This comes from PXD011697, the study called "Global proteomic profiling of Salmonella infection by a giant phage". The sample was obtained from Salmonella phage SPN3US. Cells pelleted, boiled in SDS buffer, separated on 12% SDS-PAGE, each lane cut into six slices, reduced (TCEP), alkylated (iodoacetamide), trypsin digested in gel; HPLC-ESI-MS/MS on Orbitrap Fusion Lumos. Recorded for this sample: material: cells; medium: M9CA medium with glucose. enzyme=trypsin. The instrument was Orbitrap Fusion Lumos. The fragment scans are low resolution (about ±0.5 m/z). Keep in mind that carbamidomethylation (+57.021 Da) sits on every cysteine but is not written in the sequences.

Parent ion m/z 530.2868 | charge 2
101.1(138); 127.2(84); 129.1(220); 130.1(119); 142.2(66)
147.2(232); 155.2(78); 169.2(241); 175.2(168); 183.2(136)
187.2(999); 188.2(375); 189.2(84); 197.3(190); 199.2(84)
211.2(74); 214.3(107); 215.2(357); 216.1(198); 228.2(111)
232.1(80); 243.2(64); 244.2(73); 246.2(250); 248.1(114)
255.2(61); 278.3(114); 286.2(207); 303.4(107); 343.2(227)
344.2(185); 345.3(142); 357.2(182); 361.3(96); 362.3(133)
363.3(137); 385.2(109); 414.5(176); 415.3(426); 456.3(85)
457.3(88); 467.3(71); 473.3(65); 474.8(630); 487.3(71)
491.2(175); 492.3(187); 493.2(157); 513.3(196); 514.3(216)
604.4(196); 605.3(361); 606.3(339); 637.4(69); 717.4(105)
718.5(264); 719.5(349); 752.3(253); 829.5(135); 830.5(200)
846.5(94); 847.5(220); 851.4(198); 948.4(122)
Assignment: DVQIIENTK
ID confidence: 0.99
Mods: none | Elemental formula: C45H78N12O17 | Error: -1.6 ppm | Intensity explained: 28% | Cleavages seen: 7 of 8 | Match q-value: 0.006 | Taxon: Salmonella phage | Neutral mass: 1058.559 Da
Matched peaks:
ion	m/z
y1	147.2
y2	248.1
y3	362.3
y4	491.2
y4++	246.2
y5	604.4
y6	717.4
b2	215.2
b3	343.2
b4	456.3
y1-H2O	129.1
y4-H2O	473.3
b2-H2O	197.3
a2	187.2